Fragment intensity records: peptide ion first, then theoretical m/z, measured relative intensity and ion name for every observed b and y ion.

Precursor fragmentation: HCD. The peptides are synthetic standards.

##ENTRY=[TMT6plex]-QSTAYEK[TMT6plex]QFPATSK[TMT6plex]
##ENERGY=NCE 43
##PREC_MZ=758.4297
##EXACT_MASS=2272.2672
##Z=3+
120.0811[6](immonium F) 358.2288[73](b1+)
376.2757[48](y1+) 445.2608[30](b2+)
463.3078[41](y2+) 546.3085[36](b3+)
564.3555[42](y3+) 617.3456[46](b4+)
633.8583[31](b7++) 635.3926[20](y4+)
682.9188[6](y8++) 697.8876[33](b8++)
732.4453[100](y5+) 771.4219[9](b9++)
780.4089[23](b5+) 828.9717[3](y10++)
855.4668[3](b11++) 879.5137[23](y6+)
909.4515[28](b6+) 958.5301[3](y13++)
1007.5723[8](y7+) 1394.7679[3](b8+)

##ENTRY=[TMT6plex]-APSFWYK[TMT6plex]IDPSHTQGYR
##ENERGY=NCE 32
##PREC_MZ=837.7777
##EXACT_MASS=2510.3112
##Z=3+
175.1190[8](y1+) 301.2073[24](b1+)
395.2037[2](y3+) 624.3100[2](y5+)
632.3605[4](b4+) 669.8842[8](b7++)
726.4262[6](b8++) 765.9149[4](y11++)
783.9397[100](b9++) 818.4398[6](b5+)
847.4466[4](y12++) 940.4863[2](y13++)
945.4537[73](y8+) 981.5032[2](b6+)
1060.4806[4](y9+) 1106.0629[14](y16++)
1173.5647[4](y10+)

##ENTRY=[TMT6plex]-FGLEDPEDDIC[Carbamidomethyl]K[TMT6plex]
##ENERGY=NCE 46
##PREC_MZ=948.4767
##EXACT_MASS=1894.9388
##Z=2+
376.2757[41](y1+) 377.2386[74](b1+)
434.2601[100](b2+) 536.3064[41](y2+)
547.3442[40](b3+) 649.3904[25](y3+)
676.3867[31](b4+) 764.4174[15](y4+)
791.4137[70](b5+) 879.4443[4](y5+)
1017.5090[3](b7+) 1105.5397[12](y7+)
1247.5630[3](b9+)

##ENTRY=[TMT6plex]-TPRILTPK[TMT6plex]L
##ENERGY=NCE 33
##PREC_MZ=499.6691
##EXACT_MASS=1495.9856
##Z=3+
292.6895[78](b3++) 293.7099[44](y3++)
331.2179[33](b1+) 344.2338[11](y4++)
405.7736[11](b5++) 456.2974[44](b6++)
489.3598[11](y2+) 583.8948[22](y8++)
586.4125[100](y3+) 687.4603[22](y4+)

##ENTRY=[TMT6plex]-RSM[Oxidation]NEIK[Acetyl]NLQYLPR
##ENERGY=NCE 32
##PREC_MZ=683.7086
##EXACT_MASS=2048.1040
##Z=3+
175.1190[22](y1+) 193.6393[6](b1++)
237.1553[6](b2++) 272.1717[71](y2+)
367.6945[9](b4++) 385.2558[25](y3+)
386.2713[6](b1+) 432.2158[59](b5++)
488.7578[22](b6++) 548.3191[74](y4+)
573.8105[44](b7++) 620.3387[8](b3+)
630.8320[74](b8++) 676.3777[100](y5+)
687.3741[33](b9++) 751.4034[47](b10++)
789.4617[45](y6+) 832.9350[22](b11++)
863.4243[8](b5+) 889.4771[13](b12++)
903.5047[91](y7+) 976.5084[20](b6+)
1073.6102[64](y8+) 1186.6942[19](y9+)

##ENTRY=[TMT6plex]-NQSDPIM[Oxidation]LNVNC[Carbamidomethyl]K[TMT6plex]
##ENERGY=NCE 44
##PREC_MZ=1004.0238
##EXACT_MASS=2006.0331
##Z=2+
344.2131[46](b1+) 376.2757[25](y1+)
472.2717[27](b2+) 536.3064[22](y2+)
559.3038[18](b3+) 650.3493[24](y3+)
674.3307[100](b4+) 749.4177[10](y4+)
771.3834[9](b5+) 863.4606[8](y5+)
884.4675[11](b6+) 976.5447[4](y6+)

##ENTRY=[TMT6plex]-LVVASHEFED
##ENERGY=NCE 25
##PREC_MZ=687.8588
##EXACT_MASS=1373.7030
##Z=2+
263.0874[3](y2+) 343.2543[3](b1+)
410.1558[5](y3+) 418.7632[18](b6++)
442.3227[3](b2+) 483.2845[98](b7++)
539.1984[4](y4+) 541.3911[4](b3+)
556.8187[61](b8++) 612.4282[6](b4+)
621.3400[100](b9++) 676.2573[6](y5+)
699.4603[12](b5+) 763.2893[3](y6+)
834.3264[2](y7+) 836.5192[7](b6+)
965.5618[7](b7+) 1032.4633[1](y9+)

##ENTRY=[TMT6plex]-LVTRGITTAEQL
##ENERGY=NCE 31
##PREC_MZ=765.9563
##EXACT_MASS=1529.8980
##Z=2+
132.1019[2](y1+) 260.1605[14](y2+)
343.2543[17](b1+) 389.2031[3](y3+)
435.2921[4](b6++) 442.3227[9](b2+)
460.2402[1](y4+) 485.8160[4](b7++)
536.3398[9](b8++) 543.3704[2](b3+)
561.2878[1](y5+) 571.8584[14](b9++)
636.3797[78](b10++) 662.3356[2](y6+)
699.4715[4](b4+) 700.4089[100](b11++)
869.5770[4](b6+) 970.6247[2](b7+)
1071.6724[3](b8+) 1089.5898[4](y10+)
1142.7095[5](b9+) 1188.6583[8](y11+)
1271.7521[11](b10+)

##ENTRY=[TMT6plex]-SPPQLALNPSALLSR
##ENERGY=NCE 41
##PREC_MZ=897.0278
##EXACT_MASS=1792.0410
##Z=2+
175.1190[35](y1+) 262.1510[12](y2+)
317.2022[100](b1+) 375.2350[9](y3+)
414.2550[6](b2+) 488.3191[8](y4+)
511.3078[1](b3+) 559.3562[7](y5+)
639.3663[24](b4+) 646.3882[5](y6+)
690.4039[4](y13++) 738.9303[18](y14++)
743.4410[54](y7+) 752.4504[10](b5+)
823.4875[15](b6+) 857.4839[25](y8+)
936.5716[7](b7+) 970.5680[21](y9+)
1041.6051[28](y10+) 1050.6145[9](b8+)
1154.6892[20](y11+) 1282.7478[8](y12+)
1379.8005[16](y13+) 1476.8533[12](y14+)

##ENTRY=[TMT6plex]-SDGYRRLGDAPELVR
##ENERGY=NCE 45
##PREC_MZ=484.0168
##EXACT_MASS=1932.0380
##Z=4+
175.1190[100](y1+) 274.1874[17](y2+)
307.1870[11](y5++) 317.2022[15](b1+)
322.1769[6](b6+++) 387.2714[46](y3+)
404.7112[6](b5++) 417.2211[61](b9+++)
432.2292[84](b2+) 440.9001[6](b10+++)
473.2510[6](b11+++) 482.7617[2](b6++)
489.2506[23](b3+) 516.3140[40](y4+)
539.3038[3](b7++) 563.3224[1](y10++)
567.8145[9](b8++) 613.3668[38](y5+)
625.3279[13](b9++) 684.4039[25](y6+)
773.8942[2](b12++) 808.4151[5](b5+)
856.4523[2](y8+)

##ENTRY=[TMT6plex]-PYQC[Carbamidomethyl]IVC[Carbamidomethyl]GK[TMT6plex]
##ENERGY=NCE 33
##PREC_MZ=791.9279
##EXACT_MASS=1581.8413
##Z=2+
376.2757[100](y1+) 433.2972[44](y2+)
490.2863[36](b2+) 593.3278[81](y3+)
618.3448[34](b3+) 692.3962[57](y4+)
778.3755[46](b4+) 805.4803[22](y5+)
891.4596[35](b5+) 965.5110[43](y6+)
990.5280[35](b6+) 1093.5696[19](y7+)
1150.5586[15](b7+) 1207.5801[13](b8+)
1256.6329[10](y8+)